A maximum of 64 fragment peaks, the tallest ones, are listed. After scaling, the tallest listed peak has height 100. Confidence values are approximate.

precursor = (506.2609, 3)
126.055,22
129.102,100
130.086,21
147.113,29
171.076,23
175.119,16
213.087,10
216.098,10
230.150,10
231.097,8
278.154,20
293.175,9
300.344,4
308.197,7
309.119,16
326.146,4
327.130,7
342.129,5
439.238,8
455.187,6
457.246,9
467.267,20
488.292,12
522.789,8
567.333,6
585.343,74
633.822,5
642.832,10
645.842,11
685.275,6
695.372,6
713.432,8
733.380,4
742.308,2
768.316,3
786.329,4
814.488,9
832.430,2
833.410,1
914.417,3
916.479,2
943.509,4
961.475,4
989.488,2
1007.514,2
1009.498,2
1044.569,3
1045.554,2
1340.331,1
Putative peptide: QSQETETKPPIMK [99%]
Chemical formula: C64H109N17O23S | Error: +0.4 ppm | Share of listed intensity explained: 69% | Backbone bonds with an ion: 8 of 12 | Measured neutral mass: 1515.761 Da
Fragment annotation:
- y1-H2O, 129.102
- y5, 585.343
- y1, 147.113
- y1-NH3, 130.086
- y2, 278.154
- y4, 488.292
- internal-TK, 230.150
- b2, 216.098
- internal-ET-H2O, 213.087
- y11-NH3(2+), 642.832
- y7, 814.488
- y5(2+), 293.175
- internal-ET, 231.097
- y6, 713.432
- y9(2+), 522.789
- internal-PPIM, 439.238
- internal-PPI, 308.197
- b3-NH3, 327.130
- b6-H2O, 685.275
- b4-H2O, 455.187
- b3-H2O, 326.146
- b7-H2O, 786.329
- b8-H2O, 914.417
- y9, 1044.569

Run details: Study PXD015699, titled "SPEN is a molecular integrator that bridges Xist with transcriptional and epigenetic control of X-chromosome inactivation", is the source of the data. The sample was obtained from Mus musculus. Recorded for this sample: material: nuclear extract; extract: GFP-trap immunoprecipitate. The digest was prepared with trypsin. These are HCD spectra acquired on Q Exactive HF-X.